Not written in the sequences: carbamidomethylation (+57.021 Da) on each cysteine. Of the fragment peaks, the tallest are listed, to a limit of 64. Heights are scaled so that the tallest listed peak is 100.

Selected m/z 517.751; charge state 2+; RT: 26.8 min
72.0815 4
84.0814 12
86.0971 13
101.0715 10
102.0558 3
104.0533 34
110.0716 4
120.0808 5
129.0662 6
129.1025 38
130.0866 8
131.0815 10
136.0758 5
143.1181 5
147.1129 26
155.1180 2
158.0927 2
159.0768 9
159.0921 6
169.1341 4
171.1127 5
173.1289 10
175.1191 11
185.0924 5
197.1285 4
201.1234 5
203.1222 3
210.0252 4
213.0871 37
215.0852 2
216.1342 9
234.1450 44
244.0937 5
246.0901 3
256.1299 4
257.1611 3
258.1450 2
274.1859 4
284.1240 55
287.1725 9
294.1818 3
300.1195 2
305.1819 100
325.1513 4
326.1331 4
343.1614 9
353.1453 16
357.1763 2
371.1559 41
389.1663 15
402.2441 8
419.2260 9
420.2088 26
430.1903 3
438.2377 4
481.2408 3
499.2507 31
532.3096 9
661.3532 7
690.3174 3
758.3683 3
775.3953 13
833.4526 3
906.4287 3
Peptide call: GAMNEINASK [0.99]
Modified residues: none
Elemental formula: C41H71N13O16S
Monoisotopic mass: 1033.4862 Da
Bond coverage: 8 of 9
Neutral mass: 1033.487 Da
Order not shown by the fragments: G1-A2
Ion assignments:
84.08	K-NH3 immonium
86.10	L/I immonium
101.07	a2
102.06	E immonium
104.05	M immonium
129.07	b2
129.10	y1-H2O
130.09	y1-NH3
131.08	int. AS-CO
147.11	y1
159.08	int. AS
216.13	y2-H2O
234.15	y2
244.09	int. NE
246.09	int. MN
258.15	y5-NH3++
287.17	y3-H2O
305.18	y3
357.18	int. NEI
419.23	y4
532.31	y5
661.35	y6
758.37	y7-NH3
775.40	y7
906.43	y8

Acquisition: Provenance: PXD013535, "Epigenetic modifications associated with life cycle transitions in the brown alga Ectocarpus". The sample under study is from Ectocarpus siliculosus. Conditions of this sample: strain: Ec32; material: histones from isolated nuclei; extract: acid-extracted histones, SDS-PAGE gel band, protease digest. Proteolysis: trypsin. The instrument in this experiment was Q Exactive HF-X; ions were fragmented by HCD.